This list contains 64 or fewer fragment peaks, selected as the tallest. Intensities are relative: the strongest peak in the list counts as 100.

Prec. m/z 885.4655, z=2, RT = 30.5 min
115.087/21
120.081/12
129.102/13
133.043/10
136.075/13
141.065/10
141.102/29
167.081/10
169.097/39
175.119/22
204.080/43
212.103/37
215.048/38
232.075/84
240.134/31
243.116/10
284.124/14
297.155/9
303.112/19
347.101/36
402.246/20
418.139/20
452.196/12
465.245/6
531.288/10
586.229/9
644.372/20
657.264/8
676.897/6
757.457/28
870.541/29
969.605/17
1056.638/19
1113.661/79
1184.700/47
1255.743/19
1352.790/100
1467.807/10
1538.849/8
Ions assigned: 175.119 y1 +R, 402.246 y3 +NL, 531.288 y4 +E, 644.372 y5 +L, 757.457 y6 +L, 870.541 y7 +I, 969.605 y8 +V, 1056.638 y9 +S, 1113.661 y10 +G, 1184.700 y11 +A, 1255.743 y12 +A, 1352.790 y13 +P, 676.897 y13 2+, 1467.807 y14 +D, 1538.849 y15 +A, 232.075 b2 +AC[Carbamidomethyl], 303.112 b3 +A, 418.139 b4 +D, 586.229 b6 +PA, 657.264 b7 +A, 204.080 a2, 141.102 internal-PA-CO, 169.097 internal-PA, 240.134 internal-PAA, 284.124 internal-ADP, 297.155 internal-PAAG, 347.101 internal-C[Carbamidomethyl]AD, 133.043 imm(C(cam))
Best candidate: AC[Carbamidomethyl]ADPAAGSVILLENLR
Posterior probability: 99%
PTMs: carbamidomethylation on C2; Calculated mass: 1768.9142 Da; Mass error: +1.3 ppm; Backbone bonds with an ion: 14 of 16; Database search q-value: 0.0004; Measured neutral mass: 1768.916 Da

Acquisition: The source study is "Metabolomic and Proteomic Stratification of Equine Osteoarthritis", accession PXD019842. The material is from Equus caballus. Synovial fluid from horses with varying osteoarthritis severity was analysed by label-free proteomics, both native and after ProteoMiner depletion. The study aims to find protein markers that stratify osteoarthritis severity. Recorded for this sample: material: synovial fluid; extract: ProteoMiner depleted. The digesting enzyme was trypsin. For these measurements the instrument was Q Exactive.